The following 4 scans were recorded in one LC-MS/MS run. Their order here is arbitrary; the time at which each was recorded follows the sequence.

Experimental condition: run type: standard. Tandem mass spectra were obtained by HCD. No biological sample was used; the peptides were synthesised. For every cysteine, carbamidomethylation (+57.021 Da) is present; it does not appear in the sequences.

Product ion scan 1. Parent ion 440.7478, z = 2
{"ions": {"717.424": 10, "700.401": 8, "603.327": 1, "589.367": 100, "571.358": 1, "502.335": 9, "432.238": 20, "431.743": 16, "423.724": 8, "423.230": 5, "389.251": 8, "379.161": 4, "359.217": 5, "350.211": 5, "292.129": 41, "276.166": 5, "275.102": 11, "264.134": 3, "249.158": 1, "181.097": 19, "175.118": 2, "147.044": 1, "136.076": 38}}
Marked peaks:
y5	589.37
b2	292.13
Imm-Y	136.08
precursor-NH3²⁺	432.24
precursor-H2O²⁺	431.74
b2-NH3	275.10
y6	717.42
y4	502.34
y3	389.25
y6-NH3	700.40
y6²⁺	359.22
y2	276.17
y6-H2O²⁺	350.21
b3	379.16
a2	264.13
y1	175.12
y5-H2O	571.36
Rank 1: YQSLLTR - confident
Elution time: 29.1 minutes

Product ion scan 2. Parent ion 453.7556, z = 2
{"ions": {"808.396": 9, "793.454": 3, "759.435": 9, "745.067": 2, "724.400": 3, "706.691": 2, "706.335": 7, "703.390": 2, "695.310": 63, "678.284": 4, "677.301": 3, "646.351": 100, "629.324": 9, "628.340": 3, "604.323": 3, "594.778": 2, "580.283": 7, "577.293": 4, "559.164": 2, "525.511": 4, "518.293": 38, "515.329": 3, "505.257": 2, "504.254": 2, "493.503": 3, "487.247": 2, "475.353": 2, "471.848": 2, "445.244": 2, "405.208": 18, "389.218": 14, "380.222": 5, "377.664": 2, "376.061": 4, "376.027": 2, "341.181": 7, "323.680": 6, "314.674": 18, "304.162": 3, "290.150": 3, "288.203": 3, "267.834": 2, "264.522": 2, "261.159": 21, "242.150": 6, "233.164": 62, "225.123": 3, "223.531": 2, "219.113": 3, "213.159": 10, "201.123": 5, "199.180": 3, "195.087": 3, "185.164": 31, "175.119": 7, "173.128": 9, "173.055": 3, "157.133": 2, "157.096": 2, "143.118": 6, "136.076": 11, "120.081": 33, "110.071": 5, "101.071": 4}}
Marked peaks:
y5	646.35
a2	233.16
y4	518.29
Imm-F	120.08
b2	261.16
y5-H2O²⁺	314.67
y3	405.21
b3	389.22
y6	759.44
y5-NH3	629.32
y1	175.12
int. LQ	242.15
y5²⁺	323.68
y6²⁺	380.22
Imm-Q	101.07
y5-H2O	628.34
y2	304.16
precursor-NH3²⁺	445.24
Rank 1: FLQLTER - confident
Elution time: 32.8 minutes

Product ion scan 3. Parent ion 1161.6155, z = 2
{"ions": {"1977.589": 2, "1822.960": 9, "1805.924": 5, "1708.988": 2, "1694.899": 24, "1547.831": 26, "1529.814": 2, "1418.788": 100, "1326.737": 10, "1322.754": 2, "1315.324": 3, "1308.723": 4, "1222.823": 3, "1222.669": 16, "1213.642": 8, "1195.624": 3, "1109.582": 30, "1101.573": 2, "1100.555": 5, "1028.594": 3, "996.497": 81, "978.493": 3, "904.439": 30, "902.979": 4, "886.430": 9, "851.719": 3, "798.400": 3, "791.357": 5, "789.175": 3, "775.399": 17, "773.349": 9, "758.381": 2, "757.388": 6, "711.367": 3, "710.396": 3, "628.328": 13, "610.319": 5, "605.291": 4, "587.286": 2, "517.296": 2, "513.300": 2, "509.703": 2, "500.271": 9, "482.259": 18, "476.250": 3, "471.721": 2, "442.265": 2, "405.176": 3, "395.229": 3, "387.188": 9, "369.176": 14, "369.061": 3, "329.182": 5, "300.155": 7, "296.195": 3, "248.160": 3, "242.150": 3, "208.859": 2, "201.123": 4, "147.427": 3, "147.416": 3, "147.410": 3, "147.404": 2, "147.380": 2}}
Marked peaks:
y13	1418.79
y9	996.50
y10	1109.58
b8	904.44
y14	1547.83
y15	1694.90
b5-H2O	482.26
b7	775.40
y11	1222.67
b4-H2O	369.18
b6	628.33
b12	1326.74
b8-H2O	886.43
b5	500.27
b4	387.19
y16	1822.96
b11	1213.64
b3	300.16
b7-H2O	757.39
y5	610.32
b10	1100.56
int. SLQ	329.18
y16-NH3	1805.92
b12-H2O	1308.72
y16-H2O²⁺	902.98
int. LS	201.12
y7	798.40
int. QFE	405.18
y3	395.23
y9-H2O	978.49
y6	711.37
y2	248.16
int. SLQF	476.25
int. LQ	242.15
y14-H2O	1529.81
int. LSLQ	442.27
Rank 1: DALSLQFEPVLLPTSTTNFTK - confident
Elution time: 56.9 minutes

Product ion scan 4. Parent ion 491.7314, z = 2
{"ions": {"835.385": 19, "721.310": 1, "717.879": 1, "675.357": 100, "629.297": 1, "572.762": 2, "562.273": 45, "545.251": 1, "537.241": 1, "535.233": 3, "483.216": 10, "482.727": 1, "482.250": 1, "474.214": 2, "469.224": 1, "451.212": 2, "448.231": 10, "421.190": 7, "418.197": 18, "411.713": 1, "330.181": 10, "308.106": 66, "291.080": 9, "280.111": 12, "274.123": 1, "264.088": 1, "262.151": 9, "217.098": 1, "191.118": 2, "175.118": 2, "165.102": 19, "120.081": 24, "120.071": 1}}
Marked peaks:
y5	675.36
b2	308.11
y4	562.27
Imm-F	120.08
y6	835.39
y6²⁺	418.20
a2	280.11
precursor-NH3²⁺	483.22
y3	448.23
y2	262.15
b3	421.19
b4	535.23
y1	175.12
int. CI	274.12
precursor-H2O²⁺	482.73
b5	721.31
y4-NH3	545.25
Rank 1: FCINWSR - confident
Elution time: 38.5 minutes